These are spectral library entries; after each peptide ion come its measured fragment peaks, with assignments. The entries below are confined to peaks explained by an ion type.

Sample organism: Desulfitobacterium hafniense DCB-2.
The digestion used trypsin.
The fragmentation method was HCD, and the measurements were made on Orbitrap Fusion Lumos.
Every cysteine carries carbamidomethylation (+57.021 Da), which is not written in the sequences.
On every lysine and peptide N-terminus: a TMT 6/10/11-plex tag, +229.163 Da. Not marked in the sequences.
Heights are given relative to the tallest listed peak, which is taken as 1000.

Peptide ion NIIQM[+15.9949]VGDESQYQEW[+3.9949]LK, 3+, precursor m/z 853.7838
<101.072, 98> imm Q
<136.077, 331> imm Y
<173.057, 62> GD internal
<199.073, 76> ES-H2O internal
<216.099, 113> SQ internal
<217.083, 54> ES internal
<230.172, 460> cleaved tag
<245.079, 61> DE internal
<258.110, 56> QE internal
<272.126, 69> VGD internal
<292.131, 135> QY internal
<302.101, 58> GDE internal
<344.216, 381> b1
<376.279, 1000> y1
<429.306, 244> a2
<457.301, 849> b2
<489.364, 566> y2
<542.391, 91> a3
<570.386, 890> b3
<662.413, 183> y3-NH3
<670.450, 95> a4
<679.440, 427> y3
<698.446, 958> b4
<781.483, 297> b5-CH4SO
<790.472, 107> y4-H2O
<808.483, 437> y4
<845.482, 522> b5
<880.552, 121> b6-CH4SO
<916.556, 52> a6
<918.532, 57> y5-H2O
<919.518, 156> y5-NH3
<936.543, 242> y5
<944.551, 235> b6
<1001.573, 75> b7
<1052.602, 173> b8-CH4SO
<1099.607, 216> y6
<1116.602, 114> b8
<1181.645, 86> b9-CH4SO
<1245.644, 64> b9
Confidence in the match: fairly high

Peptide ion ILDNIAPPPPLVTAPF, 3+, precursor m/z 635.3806
<120.082, 34> imm F
<141.103, 35> AP-CO internal
<166.087, 40> y1
<167.119, 39> PP-CO internal
<169.098, 44> AP internal
<195.114, 85> PP internal
<230.172, 116> cleaved tag
<263.141, 873> y2
<308.199, 122> PPL internal
<315.261, 72> a1
<343.257, 139> b1
<405.252, 89> PPPL internal
<407.269, 123> PPLV internal
<456.342, 87> b2
<502.306, 122> PPPPL internal
<504.320, 50> PPPLV internal
<571.370, 359> b3
<601.376, 75> PPPPLV internal
<657.420, 86> a4
<685.413, 1000> b4
<770.502, 115> a5
<798.496, 277> b5
<841.487, 61> y8
<841.541, 37> a6
<869.535, 565> b6
<938.538, 64> y9
<1035.591, 50> y10
Confidence in the match: high

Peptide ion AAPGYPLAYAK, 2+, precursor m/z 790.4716
<136.076, 120> imm Y
<155.082, 129> PG internal
<183.150, 144> PL-CO internal
<211.145, 133> PL internal
<226.120, 39> APG internal
<230.171, 991> cleaved tag
<273.214, 392> a1
<282.183, 178> PLA internal
<301.209, 1000> b1
<318.147, 206> PGY internal
<344.252, 373> a2
<372.247, 778> b2
<376.278, 356> y1
<389.184, 47> APGY internal
<415.201, 67> PGYP internal
<445.248, 72> YPLA internal
<447.316, 369> y2
<469.301, 39> b3
<498.326, 42> a4
<516.285, 33> PLAYA internal
<526.322, 277> b4
<528.284, 56> PGYPL internal
<599.322, 118> PGYPLA internal
<610.380, 360> y3
<661.391, 456> a5
<681.418, 342> y4
<689.386, 407> b5
<794.502, 77> y5
<871.530, 46> a7
<891.556, 716> y6
<899.525, 119> b7
<970.561, 110> b8
<1054.620, 53> y7
<1111.642, 74> y8
<1133.627, 37> b9
<1204.663, 33> b10
<1208.694, 356> y9
<1279.730, 70> y10
Confidence in the match: high